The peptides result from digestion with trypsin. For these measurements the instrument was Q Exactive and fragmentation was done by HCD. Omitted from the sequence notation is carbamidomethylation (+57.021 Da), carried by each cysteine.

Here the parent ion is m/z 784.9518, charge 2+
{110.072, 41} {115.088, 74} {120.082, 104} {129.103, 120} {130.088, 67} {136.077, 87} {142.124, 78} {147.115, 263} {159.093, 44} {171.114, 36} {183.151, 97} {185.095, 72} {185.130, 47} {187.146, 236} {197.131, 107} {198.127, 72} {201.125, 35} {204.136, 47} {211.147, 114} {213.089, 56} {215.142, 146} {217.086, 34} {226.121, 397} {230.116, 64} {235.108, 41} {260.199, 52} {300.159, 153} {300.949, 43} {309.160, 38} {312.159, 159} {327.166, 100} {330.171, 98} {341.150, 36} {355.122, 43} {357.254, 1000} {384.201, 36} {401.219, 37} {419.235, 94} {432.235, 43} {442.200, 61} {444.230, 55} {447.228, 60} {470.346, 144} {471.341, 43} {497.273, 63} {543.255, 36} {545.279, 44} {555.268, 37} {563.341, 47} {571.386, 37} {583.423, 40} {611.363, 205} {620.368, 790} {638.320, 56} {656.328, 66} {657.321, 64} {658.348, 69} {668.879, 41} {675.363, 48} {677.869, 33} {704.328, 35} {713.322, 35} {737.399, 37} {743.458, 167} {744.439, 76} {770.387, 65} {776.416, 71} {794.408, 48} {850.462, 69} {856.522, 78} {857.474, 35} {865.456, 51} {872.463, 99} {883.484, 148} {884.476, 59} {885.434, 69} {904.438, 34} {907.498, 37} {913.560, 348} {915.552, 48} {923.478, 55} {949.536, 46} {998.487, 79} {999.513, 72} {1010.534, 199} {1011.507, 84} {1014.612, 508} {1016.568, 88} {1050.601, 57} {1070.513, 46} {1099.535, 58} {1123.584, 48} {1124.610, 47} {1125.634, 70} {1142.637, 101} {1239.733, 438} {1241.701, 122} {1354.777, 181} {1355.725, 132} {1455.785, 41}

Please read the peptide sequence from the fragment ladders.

With a charge of 2+, the precursor at m/z 784.9518 amounts to 1567.889 Da as a neutral molecule.

The y series goes from the C-terminus, and its starting value is water plus a proton (19.018):
y1 147.115: +128.097 = K
y2 260.199: +113.084 = L/I
y3 357.254: +97.055 = P
y4 470.346: +113.092 = L/I
y5 583.423: +113.077 = L/I
y6 743.458: +160.035 = C(+57.02)
y7 856.522: +113.064 = L/I
y8 913.560: +57.038 = G
y9 1014.612: +101.052 = T
y11 1239.733: +225.121 = a gap that fits P + Q (order open)
y12 1354.777: +115.044 = D
Gap between the last y ion and the whole peptide (MH+): 214.12 = a gap that fits L/I + T (order open)

With a proton (1.007) as the starting point, the b ladder from the N-terminus reads:
b2 215.142: +214.135 = a gap that fits L/I + T (order open)
b3 330.171: +115.029 = D
b5 555.268: +225.097 = a gap that fits P + Q (order open)
b6 656.328: +101.060 = T
b? 1099.535: +443.207 = a gap of unknown composition

Sequence with mass gaps: (214.135 Da)D(225.097 Da)TGLCLLPLK. L = Leu or Ile.

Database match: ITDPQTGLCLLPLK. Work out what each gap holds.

- IT: calculated 214.132, observed 214.135
- PQ: calculated 225.111, observed 225.097
The peptide's calculated mass is 1567.864 Da.

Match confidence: confident, 99%
Assigned peaks:
147.115 → y1
260.199 → y2
357.254 → y3
470.346 → y4
583.423 → y5
743.458 → y6
856.522 → y7
913.560 → y8
1014.612 → y9
1142.637 → y10
1239.733 → y11
620.368 → y11^2
1354.777 → y12
677.869 → y12^2
1455.785 → y13
215.142 → b2
330.171 → b3
555.268 → b5
656.328 → b6
1099.535 → b10
129.103 → y1-H2O
130.088 → y1-NH3
1125.634 → y10-NH3
611.363 → y11-H2O^2
668.879 → y12-H2O^2
197.131 → b2-H2O
312.159 → b3-H2O
638.320 → b6-H2O
187.146 → a2
776.416 → parent-NH3^2
171.114 → int GL
183.151 → int LP-CO
185.095 → int DP-CO
198.127 → int PQ-CO
211.147 → int LP
213.089 → int DP
226.121 → int PQ
230.116 → int QT
341.150 → int DPQ
442.200 → int TDPQ
444.230 → int GLCL
497.273 → int PQTGL